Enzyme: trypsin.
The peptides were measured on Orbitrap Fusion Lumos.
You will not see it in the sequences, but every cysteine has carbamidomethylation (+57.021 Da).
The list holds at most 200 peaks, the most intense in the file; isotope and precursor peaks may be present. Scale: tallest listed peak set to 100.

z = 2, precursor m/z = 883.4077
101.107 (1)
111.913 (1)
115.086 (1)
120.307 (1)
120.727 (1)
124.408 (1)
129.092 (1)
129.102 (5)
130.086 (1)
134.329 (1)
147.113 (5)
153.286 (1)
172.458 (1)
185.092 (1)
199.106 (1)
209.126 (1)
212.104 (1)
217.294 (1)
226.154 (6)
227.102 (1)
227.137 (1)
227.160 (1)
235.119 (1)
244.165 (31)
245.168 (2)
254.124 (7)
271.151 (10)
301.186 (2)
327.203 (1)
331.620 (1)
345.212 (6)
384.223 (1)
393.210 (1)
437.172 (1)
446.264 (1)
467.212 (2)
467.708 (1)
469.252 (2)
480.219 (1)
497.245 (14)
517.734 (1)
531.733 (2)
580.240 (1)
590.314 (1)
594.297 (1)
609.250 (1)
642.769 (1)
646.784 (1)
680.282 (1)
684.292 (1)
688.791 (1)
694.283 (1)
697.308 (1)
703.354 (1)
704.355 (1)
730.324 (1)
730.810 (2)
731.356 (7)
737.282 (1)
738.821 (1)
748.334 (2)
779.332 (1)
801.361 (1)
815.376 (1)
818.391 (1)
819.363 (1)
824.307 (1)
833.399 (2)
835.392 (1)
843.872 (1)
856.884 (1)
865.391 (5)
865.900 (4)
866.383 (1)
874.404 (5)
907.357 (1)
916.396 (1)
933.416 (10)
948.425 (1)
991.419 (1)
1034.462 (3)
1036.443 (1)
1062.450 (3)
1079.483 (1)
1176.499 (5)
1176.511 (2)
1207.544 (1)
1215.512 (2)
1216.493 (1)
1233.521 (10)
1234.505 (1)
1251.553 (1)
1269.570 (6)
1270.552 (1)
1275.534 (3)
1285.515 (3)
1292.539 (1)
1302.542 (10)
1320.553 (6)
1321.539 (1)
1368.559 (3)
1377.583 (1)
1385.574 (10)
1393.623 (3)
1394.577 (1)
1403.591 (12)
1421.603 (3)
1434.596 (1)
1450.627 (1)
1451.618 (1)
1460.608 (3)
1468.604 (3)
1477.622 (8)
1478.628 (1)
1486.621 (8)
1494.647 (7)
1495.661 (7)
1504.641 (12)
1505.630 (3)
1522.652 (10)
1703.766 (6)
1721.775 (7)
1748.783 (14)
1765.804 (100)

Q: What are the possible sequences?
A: NRPEPHSDENGSTTPK (0.99)

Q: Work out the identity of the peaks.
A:
- imm(K), 101.107
- y1-H2O+, 129.102
- y1-NH3+, 130.086
- y1+, 147.113
- internal TP, 199.106
- y2-H2O+, 226.154
- internal PE, 227.102
- y2-NH3+, 227.137
- y2-H2O+ M+1, 227.160
- internal PH, 235.119
- y2+, 244.165
- y2+ M+1, 245.168
- b2-NH3+, 254.124
- b2+, 271.151
- y3-H2O+, 327.203
- y3+, 345.212
- y4+, 446.264
- b8++, 467.212
- a4+, 469.252
- b4-NH3+, 480.219
- b4+, 497.245
- b9++, 531.733
- b10-NH3++, 580.240
- y6+, 590.314
- b5+, 594.297
- y7+, 704.355
- b6+, 731.356
- y14++, 748.334
- b7-NH3+, 801.361
- b7+, 818.391
- y8+, 833.399
- precursor-H2O++, 874.404
- b8-NH3+, 916.396
- b8+, 933.416
- y9+, 948.425
- a9+, 1034.462
- b9+, 1062.450
- b10+, 1176.499
- b11-H2O+, 1215.512
- b11-NH3+, 1216.493
- b11+, 1233.521
- y12-H2O+, 1251.553
- y12+, 1269.570
- b12-H2O+, 1302.542
- b12+, 1320.553
- b13-H2O+, 1403.591
- b13+, 1421.603
- a14+, 1494.647
- a14+ M+1, 1495.661
- b14-H2O+, 1504.641
- b14+, 1522.652
- precursor+, 1765.804

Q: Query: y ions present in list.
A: y1, y2, y3, y4, y6, y7, y8, y9, y12 and y14.

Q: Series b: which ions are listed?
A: b2, b4, b5, b6, b7, b8, b9, b10, b11, b12, b13 and b14.

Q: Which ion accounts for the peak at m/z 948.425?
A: The peak at m/z 948.425 is assigned to y9+, which represents the last 9 residues (DENGSTTPK), charge 1+.

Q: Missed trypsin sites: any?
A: It has none.